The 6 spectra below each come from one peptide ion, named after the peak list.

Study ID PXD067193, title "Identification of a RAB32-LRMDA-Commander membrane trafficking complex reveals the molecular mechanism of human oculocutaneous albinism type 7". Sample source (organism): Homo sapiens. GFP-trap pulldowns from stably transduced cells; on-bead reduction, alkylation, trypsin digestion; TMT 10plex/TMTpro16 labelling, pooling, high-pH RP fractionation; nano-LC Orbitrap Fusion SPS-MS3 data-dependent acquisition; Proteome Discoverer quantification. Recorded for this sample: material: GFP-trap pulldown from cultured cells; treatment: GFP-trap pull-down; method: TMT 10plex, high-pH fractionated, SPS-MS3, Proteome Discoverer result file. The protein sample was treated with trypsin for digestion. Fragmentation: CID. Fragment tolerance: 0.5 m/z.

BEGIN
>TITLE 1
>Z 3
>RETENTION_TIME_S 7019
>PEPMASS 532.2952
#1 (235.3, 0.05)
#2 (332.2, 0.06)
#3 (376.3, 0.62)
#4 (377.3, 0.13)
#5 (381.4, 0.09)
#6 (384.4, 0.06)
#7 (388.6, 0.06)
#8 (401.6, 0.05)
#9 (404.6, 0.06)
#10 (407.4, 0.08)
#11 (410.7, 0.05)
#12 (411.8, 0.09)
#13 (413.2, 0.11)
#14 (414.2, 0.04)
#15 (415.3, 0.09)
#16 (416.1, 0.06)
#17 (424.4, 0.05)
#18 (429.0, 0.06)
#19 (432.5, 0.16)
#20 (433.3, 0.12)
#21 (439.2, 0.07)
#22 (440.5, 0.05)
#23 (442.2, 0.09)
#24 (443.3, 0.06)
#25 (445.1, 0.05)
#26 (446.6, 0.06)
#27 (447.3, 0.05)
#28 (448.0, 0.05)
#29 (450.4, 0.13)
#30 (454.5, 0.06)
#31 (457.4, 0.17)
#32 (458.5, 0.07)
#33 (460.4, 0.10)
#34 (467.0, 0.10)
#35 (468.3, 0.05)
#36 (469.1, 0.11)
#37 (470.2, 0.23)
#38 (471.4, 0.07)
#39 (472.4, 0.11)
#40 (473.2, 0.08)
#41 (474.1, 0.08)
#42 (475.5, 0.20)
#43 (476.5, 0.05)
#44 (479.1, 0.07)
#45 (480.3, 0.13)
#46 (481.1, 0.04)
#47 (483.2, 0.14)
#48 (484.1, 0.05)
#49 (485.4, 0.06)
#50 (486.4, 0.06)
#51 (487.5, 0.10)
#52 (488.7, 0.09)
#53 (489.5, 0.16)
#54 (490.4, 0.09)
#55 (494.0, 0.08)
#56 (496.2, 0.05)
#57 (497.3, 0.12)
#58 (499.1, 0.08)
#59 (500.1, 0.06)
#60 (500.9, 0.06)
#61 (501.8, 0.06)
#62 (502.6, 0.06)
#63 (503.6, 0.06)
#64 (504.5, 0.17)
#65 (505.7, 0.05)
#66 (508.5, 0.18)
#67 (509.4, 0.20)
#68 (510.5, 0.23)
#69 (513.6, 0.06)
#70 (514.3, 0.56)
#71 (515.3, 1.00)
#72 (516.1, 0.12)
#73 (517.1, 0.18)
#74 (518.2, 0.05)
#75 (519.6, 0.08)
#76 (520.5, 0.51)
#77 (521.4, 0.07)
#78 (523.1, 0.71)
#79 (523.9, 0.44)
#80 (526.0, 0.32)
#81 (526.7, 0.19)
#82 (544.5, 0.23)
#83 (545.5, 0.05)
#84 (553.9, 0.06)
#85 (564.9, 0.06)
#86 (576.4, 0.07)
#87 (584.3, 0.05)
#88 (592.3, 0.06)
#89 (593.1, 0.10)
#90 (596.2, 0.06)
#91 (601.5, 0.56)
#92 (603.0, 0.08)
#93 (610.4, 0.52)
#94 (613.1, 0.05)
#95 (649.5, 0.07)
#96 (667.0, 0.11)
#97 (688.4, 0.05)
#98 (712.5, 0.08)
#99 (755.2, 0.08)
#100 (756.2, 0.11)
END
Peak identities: 376.3: y1, 489.5: y2, 544.5: y8 2+, 667.0: y10 2+, 467.0: b8 2+, 510.5: b9 2+, 526.7: prec-H2O 3+
Best hit: DFNMPLTISSLK(tmt), confident, 99%
Molecular formula: C69[13C]4H120N15[15N]O21S
Theoretical neutral mass: 1593.8639 Da
Error: -0.1 ppm
Protein: PDZ and LIM domain protein 5 (PDLIM5, Q96HC4)

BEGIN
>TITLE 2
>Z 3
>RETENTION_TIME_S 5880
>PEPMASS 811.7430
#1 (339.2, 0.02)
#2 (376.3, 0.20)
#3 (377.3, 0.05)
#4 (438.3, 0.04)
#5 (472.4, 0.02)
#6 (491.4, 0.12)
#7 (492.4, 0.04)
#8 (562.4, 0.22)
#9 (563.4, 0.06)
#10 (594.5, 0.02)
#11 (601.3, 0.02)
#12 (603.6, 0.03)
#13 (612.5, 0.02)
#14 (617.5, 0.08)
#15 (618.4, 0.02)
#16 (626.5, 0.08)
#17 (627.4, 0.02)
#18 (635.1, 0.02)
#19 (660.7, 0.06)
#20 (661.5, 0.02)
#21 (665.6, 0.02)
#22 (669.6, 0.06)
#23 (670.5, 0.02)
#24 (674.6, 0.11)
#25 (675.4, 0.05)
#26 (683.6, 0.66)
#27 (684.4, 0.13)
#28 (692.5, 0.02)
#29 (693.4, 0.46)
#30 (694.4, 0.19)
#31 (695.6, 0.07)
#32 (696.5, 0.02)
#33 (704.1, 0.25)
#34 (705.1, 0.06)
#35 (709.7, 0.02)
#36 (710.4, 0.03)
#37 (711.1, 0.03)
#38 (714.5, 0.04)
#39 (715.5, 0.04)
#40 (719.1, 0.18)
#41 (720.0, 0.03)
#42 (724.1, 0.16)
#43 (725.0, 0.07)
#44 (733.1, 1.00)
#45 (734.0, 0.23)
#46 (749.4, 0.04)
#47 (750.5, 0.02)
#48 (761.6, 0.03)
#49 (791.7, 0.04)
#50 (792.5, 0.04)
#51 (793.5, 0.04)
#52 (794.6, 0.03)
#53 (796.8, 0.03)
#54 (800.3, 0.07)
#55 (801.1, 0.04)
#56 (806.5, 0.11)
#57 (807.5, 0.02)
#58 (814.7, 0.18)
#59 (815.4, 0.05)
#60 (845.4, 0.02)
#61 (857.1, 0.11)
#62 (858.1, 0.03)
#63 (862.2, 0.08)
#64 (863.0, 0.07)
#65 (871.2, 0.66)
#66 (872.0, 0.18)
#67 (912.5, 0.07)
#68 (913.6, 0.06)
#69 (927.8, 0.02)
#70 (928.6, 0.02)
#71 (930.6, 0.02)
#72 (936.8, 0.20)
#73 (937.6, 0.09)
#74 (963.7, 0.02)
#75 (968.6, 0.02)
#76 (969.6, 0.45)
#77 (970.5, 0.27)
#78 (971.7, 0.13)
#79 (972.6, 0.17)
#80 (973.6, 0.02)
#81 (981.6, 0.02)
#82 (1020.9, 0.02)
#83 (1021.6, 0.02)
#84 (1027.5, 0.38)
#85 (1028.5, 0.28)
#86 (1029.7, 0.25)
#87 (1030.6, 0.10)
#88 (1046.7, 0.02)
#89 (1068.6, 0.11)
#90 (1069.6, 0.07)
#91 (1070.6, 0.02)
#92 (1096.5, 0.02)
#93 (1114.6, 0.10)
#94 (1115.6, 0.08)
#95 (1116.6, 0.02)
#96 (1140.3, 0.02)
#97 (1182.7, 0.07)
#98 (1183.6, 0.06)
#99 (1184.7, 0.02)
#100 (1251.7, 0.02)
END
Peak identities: 376.3: y1, 491.4: y2, 562.4: y3, 693.4: y4, 806.5: y5, 969.6: y6, 1068.6: y7, 1182.7: y8, 704.1: y10 2+, 472.4: b2, 749.4: b4, 912.5: b5, 1027.5: b6, 1114.6: b7, 1251.7: b8, 626.5: b8 2+, 683.6: b9 2+, 733.1: b10 2+, 814.7: b11 2+, 871.2: b12 2+, 936.8: b13 2+, 1096.5: b7-H2O, 674.6: b9-H2O 2+, 724.1: b10-H2O 2+, 377.3: y1 13C, 492.4: y2 13C, 563.4: y3 13C, 694.4: y4 13C, 750.5: b4 13C, 807.5: y5 13C, 970.5: y6 13C, 1028.5: b6 13C, 1069.6: y7 13C, 1115.6: b7 13C, 1183.6: y8 13C
Best hit: (tmt)-LEYNYN(deam)SHNVYIMADK(tmt), probable, 90%; alternatively (tmt)-LEYN(deam)YNSHNVYIMADK(tmt), unlikely, 5%
Molecular formula: C104[13C]8H167N23[15N]2O33S
Theoretical neutral mass: 2432.2088 Da
Error: -0.7 ppm
Protein: Green fluorescent protein (GFP, P42212)

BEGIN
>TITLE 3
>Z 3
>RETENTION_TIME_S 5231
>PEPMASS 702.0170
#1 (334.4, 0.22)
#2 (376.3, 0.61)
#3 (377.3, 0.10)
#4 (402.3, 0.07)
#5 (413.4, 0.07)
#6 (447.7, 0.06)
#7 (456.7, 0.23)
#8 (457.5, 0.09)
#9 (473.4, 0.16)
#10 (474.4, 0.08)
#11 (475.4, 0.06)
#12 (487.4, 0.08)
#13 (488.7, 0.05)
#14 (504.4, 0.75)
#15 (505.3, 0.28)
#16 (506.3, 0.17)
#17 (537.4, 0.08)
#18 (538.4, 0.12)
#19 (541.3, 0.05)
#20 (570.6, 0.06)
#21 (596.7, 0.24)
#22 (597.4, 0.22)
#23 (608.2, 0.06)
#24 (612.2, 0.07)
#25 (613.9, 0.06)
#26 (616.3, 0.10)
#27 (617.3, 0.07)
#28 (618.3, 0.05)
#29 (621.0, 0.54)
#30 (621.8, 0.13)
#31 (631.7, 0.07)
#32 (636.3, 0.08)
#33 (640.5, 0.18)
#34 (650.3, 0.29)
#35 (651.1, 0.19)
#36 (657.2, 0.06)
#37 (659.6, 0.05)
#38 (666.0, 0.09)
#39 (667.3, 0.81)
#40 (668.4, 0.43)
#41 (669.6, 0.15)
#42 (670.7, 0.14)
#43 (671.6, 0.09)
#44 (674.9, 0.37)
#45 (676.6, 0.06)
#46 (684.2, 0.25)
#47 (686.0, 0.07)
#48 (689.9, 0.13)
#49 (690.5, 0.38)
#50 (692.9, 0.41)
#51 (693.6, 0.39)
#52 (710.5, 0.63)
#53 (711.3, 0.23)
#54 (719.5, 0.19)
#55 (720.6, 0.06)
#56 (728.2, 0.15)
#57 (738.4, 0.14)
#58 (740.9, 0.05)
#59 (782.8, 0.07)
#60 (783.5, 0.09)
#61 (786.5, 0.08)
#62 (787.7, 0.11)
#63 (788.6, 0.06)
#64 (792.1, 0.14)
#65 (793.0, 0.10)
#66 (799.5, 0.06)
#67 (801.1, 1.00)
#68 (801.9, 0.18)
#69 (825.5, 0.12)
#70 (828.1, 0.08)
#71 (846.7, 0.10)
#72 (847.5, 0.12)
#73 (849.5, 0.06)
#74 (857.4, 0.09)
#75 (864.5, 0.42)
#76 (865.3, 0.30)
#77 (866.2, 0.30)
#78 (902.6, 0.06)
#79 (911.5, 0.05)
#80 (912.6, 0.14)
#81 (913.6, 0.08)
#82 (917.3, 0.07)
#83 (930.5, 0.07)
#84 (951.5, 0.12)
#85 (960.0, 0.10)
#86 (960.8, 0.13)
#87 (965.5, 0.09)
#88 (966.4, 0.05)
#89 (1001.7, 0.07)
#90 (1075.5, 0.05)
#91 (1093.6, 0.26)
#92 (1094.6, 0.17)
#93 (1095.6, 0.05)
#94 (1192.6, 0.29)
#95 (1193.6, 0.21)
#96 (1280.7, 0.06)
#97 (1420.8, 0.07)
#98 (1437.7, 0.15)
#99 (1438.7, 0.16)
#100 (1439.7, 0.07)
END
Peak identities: 376.3: y1, 504.4: y2, 667.3: y3, 334.4: y3 2+, 738.4: y4, 825.5: y5, 413.4: y5 2+, 912.6: y6, 570.6: y8 2+, 621.0: y9 2+, 728.2: y11 2+, 960.0: y15 2+, 650.3: b6, 864.5: b8, 965.5: b9, 1093.6: b10, 1192.6: b11, 596.7: b11 2+, 640.5: b12 2+, 801.1: b15 2+, 487.4: y2-NH3, 1075.5: b10-H2O, 538.4: b10-H2O 2+, 674.9: b13-H2O 2+, 710.5: b14-H2O 2+, 792.1: b15-H2O 2+, 1437.7: b14 or y11-NH3, 377.3: y1 13C, 505.3: y2 13C, 668.4: y3 13C, 865.3: b8 13C, 913.6: y6 13C, 966.4: b9 13C, 1094.6: b10 13C, 1193.6: b11 13C
Best hit: NASTFEDVTQVSSAYQK(tmt), confident, 99%
Molecular formula: C88[13C]4H143N22[15N]O33
Theoretical neutral mass: 2103.0323 Da
Error: -1.5 ppm
Protein: Src substrate cortactin (CTTN, Q14247)

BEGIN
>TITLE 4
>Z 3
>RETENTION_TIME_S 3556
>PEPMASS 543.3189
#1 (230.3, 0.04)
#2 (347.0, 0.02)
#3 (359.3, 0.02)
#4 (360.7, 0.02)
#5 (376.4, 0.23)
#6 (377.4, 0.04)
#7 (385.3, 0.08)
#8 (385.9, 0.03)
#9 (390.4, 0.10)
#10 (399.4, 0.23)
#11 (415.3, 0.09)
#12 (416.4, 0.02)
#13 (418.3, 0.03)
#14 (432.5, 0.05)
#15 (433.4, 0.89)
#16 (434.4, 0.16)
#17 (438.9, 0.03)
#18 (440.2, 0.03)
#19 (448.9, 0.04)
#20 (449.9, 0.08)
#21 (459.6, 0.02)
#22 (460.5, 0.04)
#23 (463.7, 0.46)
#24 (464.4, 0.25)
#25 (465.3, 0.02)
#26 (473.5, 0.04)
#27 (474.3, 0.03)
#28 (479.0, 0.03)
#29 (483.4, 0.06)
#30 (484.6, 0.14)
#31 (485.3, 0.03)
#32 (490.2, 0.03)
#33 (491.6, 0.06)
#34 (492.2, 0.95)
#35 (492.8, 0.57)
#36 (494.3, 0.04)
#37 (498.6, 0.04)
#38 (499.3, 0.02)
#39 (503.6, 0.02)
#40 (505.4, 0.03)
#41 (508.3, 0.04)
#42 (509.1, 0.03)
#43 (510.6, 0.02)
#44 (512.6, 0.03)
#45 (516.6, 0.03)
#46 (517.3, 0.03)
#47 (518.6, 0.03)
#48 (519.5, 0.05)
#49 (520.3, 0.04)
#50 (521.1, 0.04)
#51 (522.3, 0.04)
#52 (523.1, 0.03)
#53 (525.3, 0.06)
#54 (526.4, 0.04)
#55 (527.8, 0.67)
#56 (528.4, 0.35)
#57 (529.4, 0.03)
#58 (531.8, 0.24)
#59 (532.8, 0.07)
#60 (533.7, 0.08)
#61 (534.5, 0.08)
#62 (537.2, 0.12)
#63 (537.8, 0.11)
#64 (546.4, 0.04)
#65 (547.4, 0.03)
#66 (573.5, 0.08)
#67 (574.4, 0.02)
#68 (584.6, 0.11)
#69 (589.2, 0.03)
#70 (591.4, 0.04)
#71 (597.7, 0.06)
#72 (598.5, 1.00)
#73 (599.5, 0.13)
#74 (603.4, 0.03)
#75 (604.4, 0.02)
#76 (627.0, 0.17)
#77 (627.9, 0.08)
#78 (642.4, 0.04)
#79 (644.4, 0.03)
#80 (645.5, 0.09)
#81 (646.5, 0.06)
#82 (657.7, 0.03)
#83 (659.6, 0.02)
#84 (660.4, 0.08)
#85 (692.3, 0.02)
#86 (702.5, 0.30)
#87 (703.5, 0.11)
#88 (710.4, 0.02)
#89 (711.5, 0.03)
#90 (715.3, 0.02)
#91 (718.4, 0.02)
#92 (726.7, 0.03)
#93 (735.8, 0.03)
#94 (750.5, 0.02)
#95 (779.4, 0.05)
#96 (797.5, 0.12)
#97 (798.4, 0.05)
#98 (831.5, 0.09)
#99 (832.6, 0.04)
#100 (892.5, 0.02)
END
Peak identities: 376.4: y1, 433.4: y2, 546.4: y3, 645.5: y4, 702.5: y5, 831.5: y6, 660.4: b4, 797.5: b5, 399.4: b5 2+, 463.7: b6 2+, 492.2: b7 2+, 598.5: b9 2+, 627.0: b10 2+, 415.3: y2-H2O, 642.4: b4-H2O, 390.4: b5-H2O 2+, 528.4: y8 2+ or y3-H2O, 377.4: y1 13C, 434.4: y2 13C, 703.5: y5 13C, 798.4: b5 13C, 832.6: y6 13C
Best hit: (tmt)-ELTSHQ(deam)GVLGK(tmt), confident, 98%
Molecular formula: C66[13C]8H124N16[15N]2O22
Theoretical neutral mass: 1626.9347 Da
Error: +0.1 ppm
Protein: Leucine-rich melanocyte differentiation-associated protein (LRMDA, Q9H2I8)

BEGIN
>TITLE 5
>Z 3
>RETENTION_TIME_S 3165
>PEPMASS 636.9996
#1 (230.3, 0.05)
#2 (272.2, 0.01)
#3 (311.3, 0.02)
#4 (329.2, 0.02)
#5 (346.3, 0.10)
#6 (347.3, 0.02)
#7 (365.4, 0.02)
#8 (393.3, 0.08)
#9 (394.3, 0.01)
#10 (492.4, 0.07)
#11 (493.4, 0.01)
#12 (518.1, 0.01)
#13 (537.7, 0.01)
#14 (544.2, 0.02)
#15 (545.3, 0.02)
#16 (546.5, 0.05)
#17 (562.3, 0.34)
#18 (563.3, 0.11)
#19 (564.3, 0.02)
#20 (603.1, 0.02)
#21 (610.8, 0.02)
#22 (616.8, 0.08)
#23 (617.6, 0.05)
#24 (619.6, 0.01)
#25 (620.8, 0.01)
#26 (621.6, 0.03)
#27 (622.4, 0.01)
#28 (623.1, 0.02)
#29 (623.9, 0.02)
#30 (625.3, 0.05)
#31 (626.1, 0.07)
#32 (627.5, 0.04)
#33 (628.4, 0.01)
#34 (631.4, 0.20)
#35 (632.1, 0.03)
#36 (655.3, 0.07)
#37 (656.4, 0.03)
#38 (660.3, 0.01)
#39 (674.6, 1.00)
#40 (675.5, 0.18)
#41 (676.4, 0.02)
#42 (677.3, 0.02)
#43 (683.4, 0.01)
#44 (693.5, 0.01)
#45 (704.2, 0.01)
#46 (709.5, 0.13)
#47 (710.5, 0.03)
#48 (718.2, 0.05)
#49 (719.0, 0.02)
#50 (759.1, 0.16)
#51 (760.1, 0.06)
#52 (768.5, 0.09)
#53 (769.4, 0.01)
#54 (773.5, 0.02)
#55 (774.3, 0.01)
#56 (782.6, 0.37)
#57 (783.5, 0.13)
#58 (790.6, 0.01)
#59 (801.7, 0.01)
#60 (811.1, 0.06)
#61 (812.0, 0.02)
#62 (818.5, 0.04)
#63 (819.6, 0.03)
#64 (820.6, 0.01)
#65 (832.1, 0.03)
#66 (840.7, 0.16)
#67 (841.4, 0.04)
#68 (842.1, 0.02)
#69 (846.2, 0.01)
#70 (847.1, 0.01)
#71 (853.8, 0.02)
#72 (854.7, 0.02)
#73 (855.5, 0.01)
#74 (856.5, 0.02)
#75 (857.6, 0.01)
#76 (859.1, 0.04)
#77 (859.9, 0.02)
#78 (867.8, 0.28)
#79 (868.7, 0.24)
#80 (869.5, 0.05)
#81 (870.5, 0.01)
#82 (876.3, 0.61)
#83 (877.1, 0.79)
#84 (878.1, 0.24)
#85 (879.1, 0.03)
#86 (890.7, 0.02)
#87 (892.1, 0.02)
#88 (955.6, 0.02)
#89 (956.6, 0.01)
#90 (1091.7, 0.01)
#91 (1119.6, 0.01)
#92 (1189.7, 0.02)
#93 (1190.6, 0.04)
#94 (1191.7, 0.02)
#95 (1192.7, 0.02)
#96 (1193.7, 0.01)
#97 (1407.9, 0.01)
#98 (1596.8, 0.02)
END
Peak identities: 346.3: y3, 562.3: y5, 677.3: y6, 546.5: y8 2+, 709.5: y10 2+, 759.1: y11 2+, 393.3: b1, 492.4: b2, 655.3: b3, 818.5: b4, 616.8: b6 2+, 674.6: b7 2+, 718.2: b8 2+, 782.6: b9 2+, 811.1: b10 2+, 867.8: b11 2+, 545.3: y5-NH3, 773.5: b9-H2O 2+, 859.1: b11-H2O 2+, 365.4: a1, 627.5: a3, 631.4: prec-H2O 3+, 394.3: b1 13C, 493.4: b2 13C, 563.3: y5 13C, 656.4: b3 13C
Best hit: (tmt)-YVYYGK(tmt)N(deam)SEGNR, confident, 99%
Molecular formula: C80[13C]8H131N19[15N]2O26
Theoretical neutral mass: 1907.9783 Da
Error: -0.7 ppm
Protein: Leucine-rich melanocyte differentiation-associated protein (LRMDA, Q9H2I8)

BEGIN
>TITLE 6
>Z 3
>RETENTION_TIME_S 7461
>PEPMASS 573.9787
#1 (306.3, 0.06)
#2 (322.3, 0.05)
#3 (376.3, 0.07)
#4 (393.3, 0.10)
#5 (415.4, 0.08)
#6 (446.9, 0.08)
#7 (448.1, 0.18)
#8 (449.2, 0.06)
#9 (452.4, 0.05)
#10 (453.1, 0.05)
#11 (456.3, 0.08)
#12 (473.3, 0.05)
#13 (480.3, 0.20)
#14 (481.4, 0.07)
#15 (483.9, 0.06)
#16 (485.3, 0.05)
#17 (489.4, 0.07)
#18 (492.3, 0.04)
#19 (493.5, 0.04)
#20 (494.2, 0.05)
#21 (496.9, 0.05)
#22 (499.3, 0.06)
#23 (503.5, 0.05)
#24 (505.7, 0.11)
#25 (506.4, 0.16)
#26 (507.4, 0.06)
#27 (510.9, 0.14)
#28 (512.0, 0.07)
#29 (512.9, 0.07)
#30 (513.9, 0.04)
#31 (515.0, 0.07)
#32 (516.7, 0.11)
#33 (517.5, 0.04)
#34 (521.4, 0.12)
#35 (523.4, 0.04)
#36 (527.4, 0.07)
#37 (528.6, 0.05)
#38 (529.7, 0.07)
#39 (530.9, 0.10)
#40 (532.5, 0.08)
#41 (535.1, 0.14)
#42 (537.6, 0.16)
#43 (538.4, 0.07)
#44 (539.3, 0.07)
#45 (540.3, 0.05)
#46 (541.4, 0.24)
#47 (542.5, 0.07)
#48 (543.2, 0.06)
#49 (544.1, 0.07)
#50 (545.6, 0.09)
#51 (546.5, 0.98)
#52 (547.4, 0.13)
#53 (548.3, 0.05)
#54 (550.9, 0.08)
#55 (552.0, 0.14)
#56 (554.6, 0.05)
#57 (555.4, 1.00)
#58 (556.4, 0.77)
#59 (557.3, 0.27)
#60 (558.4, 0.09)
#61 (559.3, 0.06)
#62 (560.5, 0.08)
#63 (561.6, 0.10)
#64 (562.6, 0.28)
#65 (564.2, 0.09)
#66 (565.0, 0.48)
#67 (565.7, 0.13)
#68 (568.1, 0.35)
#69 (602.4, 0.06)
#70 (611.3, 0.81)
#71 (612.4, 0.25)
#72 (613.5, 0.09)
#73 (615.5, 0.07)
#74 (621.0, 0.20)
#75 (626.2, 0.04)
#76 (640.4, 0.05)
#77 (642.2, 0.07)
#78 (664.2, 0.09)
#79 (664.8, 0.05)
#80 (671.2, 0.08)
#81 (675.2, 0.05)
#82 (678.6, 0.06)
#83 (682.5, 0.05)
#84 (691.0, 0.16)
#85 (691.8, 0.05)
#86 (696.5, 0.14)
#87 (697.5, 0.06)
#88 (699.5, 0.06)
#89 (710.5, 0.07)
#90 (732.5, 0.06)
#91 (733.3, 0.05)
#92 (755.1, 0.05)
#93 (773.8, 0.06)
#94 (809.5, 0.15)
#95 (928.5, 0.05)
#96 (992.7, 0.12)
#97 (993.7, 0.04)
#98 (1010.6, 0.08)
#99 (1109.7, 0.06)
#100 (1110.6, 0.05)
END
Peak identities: 322.3: y2, 393.3: y3, 480.3: y4, 611.3: y5, 710.5: y6, 456.3: y8 2+, 696.5: b7, 809.5: b8, 1010.6: b10, 505.7: b10 2+, 1109.7: b11, 555.4: b11 2+, 621.0: b12 2+, 560.5: y10-H2O 2+, 546.5: b11-H2O 2+, 691.0: b14-H2O 2+, 568.1: prec-H2O 3+, 481.4: y4 13C, 612.4: y5 13C, 697.5: b7 13C, 1110.6: b11 13C
Best hit: LGNNALLLNSVMSAFR, confident, 99%
Molecular formula: C75H126N22O22S
Theoretical neutral mass: 1718.9138 Da
Error: +0.3 ppm
Protein: VPS35 endosomal protein-sorting factor-like (VPS35L, Q7Z3J2)